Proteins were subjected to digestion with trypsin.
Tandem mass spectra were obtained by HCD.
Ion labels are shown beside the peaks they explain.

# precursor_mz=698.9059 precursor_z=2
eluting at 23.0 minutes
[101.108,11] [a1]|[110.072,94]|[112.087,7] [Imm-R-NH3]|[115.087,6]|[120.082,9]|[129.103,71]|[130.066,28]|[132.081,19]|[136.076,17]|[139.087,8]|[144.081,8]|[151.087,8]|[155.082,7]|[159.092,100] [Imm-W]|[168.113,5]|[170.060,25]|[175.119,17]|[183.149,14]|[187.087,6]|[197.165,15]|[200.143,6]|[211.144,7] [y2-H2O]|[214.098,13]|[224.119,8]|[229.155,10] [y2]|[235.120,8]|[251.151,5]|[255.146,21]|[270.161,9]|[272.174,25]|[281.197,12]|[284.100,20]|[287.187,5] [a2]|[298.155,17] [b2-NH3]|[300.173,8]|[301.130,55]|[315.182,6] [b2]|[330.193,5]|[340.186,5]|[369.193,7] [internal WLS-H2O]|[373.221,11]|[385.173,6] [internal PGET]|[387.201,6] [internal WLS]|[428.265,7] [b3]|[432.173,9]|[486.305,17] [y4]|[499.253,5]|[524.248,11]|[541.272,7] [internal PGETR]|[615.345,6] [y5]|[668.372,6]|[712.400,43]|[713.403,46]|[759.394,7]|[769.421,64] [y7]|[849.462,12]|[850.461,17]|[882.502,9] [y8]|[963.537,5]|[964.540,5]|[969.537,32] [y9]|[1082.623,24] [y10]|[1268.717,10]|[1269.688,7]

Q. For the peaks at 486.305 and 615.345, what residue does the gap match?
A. The observed gap, 129.040, agrees with the residue mass of glutamate (E), 129.043.

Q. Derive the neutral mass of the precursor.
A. 1395.797 Da, from (m/z − 1.00728) × 2.

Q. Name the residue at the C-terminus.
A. Leucine or isoleucine, written L/I.

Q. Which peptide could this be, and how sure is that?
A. KWLSLPGETRPL
Probability: 0.85

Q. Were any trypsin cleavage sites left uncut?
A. Count: 1. Location: after K1.

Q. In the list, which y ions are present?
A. y2, y4, y5, y7, y8, y9 and y10.

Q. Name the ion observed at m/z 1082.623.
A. m/z 1082.623 is identified as y10, representing the last 10 residues (LSLPGETRPL), charge 1+.

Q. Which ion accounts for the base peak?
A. The ion Imm-W gives the peak at m/z 159.092; it corresponds to the immonium ion of tryptophan.